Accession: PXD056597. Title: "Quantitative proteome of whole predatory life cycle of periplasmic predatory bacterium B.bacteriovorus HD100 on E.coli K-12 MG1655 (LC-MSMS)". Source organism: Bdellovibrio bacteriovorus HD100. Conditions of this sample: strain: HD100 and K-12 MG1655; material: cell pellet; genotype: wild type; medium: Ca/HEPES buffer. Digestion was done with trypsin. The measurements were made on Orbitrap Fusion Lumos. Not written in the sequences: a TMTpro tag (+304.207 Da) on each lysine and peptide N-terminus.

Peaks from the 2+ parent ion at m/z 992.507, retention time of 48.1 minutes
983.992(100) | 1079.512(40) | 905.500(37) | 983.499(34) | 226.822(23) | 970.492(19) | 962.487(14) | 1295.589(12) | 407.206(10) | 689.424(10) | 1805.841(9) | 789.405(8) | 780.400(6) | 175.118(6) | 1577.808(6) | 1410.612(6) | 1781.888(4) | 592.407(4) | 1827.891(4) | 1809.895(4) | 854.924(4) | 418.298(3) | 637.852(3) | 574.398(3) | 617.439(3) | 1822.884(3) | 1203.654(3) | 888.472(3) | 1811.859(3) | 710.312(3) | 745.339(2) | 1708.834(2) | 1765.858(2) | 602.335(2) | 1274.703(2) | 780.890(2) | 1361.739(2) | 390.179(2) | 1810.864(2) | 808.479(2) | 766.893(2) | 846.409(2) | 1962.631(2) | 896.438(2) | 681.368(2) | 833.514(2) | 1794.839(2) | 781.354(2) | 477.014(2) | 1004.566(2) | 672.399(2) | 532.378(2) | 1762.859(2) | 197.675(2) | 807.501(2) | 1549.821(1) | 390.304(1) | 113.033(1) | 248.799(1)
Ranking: {"IRDTDVAQASSEMTR": "99%"}
Mods: only the fixed ones
Bonds covered: 11 of 14
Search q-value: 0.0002
Neutral mass: 1982.999 Da
Residues the ladder does not order: T4-D5, A7-Q8, S11-E12
Peak assignments:
175.118	y1
407.206	y3
710.312	y6
781.354	y7
1079.512	y10
1295.589	y12
1410.612	y13
418.298	b1
574.398	b2
689.424	b3
905.500	b5
1004.566	b6
1203.654	b8
602.335	b8++
1274.703	b9
637.852	b9++
1361.739	b10
681.368	b10++
1577.808	b12
789.405	b12++
1708.834	b13
854.924	b13++
1809.895	b14
390.179	y3-NH3
672.399	b3-NH3
888.472	b5-NH3
780.400	b12-H2O++
780.890	b12-NH3++
846.409	b13-NH3++
896.438	b14-H2O++
390.304	a1
1781.888	a14
983.499	precursor-H2O++
983.992	precursor-NH3++